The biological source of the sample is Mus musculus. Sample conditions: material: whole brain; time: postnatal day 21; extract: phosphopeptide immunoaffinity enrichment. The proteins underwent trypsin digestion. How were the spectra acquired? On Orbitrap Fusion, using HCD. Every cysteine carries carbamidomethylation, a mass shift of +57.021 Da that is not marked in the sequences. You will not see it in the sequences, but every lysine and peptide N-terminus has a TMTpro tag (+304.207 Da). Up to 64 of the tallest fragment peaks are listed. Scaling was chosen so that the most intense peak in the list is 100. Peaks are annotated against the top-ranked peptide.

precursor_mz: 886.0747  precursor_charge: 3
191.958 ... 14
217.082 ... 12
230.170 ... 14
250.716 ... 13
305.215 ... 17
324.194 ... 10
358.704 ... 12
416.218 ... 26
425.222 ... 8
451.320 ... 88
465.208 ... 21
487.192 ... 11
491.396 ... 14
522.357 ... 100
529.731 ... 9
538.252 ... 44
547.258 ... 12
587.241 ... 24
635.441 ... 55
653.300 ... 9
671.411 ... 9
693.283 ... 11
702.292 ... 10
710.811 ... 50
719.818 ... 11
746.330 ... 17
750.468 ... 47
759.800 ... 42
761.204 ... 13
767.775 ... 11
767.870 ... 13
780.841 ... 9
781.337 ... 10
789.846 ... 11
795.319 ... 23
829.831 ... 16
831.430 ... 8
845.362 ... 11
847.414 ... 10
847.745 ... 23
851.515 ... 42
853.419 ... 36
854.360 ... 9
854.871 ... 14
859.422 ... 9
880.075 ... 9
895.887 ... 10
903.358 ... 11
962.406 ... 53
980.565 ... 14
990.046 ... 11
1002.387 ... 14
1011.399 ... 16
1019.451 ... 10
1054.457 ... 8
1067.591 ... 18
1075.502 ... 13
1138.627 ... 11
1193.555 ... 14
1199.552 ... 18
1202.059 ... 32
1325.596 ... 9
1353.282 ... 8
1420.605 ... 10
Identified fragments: 451.32 -> y1 | 522.36 -> y2 | 635.44 -> y3 | 750.47 -> y4 | 851.52 -> y5 | 980.57 -> y6 | 1067.59 -> y7 | 1138.63 -> y8 | 324.19 -> b3++ | 465.21 -> b5++ | 529.73 -> b6++ | 587.24 -> b7++ | 702.29 -> b9++ | 759.80 -> b10++ | 795.32 -> b11++ | 903.36 -> b13++ | 1011.40 -> b15++ | 358.70 -> b4-H3PO4++ | 831.43 -> b5-H3PO4 | 416.22 -> b5-H3PO4++ | 1075.50 -> b7-H3PO4 | 538.25 -> b7-H3PO4++ | 653.30 -> b9-H3PO4++ | 693.28 -> b9-H2O++ | 1420.61 -> b10-H3PO4 | 710.81 -> b10-H3PO4++ | 746.33 -> b11-H3PO4++ | 789.85 -> b12-H3PO4++ | 829.83 -> b12-H2O++ | 854.36 -> b13-H3PO4++ | 962.41 -> b15-H3PO4++ | 1002.39 -> b15-H2O++ | 1054.46 -> b17-H3PO4++ | 853.42 -> precursor-H3PO4+++ | 880.08 -> precursor-H2O+++ | 217.08 -> DT internal | 305.22 -> cleaved tag
Rank 1: GRES[Phospho]DEDTEDASETDLAK, 99%
Mods: phosphorylation on S4; Formula: C92[13C]14H173N24[15N]4O48P; Calculated mass: 2655.2046 Da; Matched intensity: 73%; Cleavages seen: 13 of 17; From protein: Sin3 histone deacetylase corepressor complex component SDS3 (Suds3, Q8BR65); Measured neutral mass: 2655.202 Da; Order not shown by the fragments: G1-E3, S4-D5, T8-E9